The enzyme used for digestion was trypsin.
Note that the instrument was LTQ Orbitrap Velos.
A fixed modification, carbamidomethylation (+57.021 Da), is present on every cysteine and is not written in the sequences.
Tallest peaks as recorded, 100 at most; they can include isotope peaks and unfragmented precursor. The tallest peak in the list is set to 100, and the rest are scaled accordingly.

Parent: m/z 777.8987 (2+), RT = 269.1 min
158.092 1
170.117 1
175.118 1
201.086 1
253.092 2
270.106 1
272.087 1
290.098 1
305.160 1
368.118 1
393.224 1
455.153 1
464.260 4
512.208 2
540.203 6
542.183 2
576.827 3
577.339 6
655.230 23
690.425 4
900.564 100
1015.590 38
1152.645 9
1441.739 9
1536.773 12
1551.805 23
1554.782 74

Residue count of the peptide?
14 residues in total.

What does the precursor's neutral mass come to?
1553.783 Da [(m/z − 1.00728) × 2].

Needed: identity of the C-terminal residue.
Arginine, written R.

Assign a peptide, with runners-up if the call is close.
(+42.01)-ASSDHDPLLLAAFR, 0.99

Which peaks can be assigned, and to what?
y1 175.118
y3 393.224
y4 464.260
y5 577.339
y6 690.425
y8 900.564
y9 1015.590
y10 1152.645
y10 2+ 576.827
y13 1441.739
b2 201.086
b5 540.203
b6 655.230
y1-NH3 158.092
y2-NH3 305.160
b3-H2O 270.106
a5 512.208
precursor 1554.782
internal DH 253.092
internal SSD-H2O 272.087
internal SSD 290.098
internal DHD 368.118
internal SDHD 455.153

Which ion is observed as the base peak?
That peak, m/z 900.564, is y8: the last 8 residues (PLLLAAFR), charge 1+.

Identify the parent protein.
TOG domain-containing protein (LOC112274808, A0A2K1IMT6), residues 2 to 15.

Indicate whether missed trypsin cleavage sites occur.
No missed sites.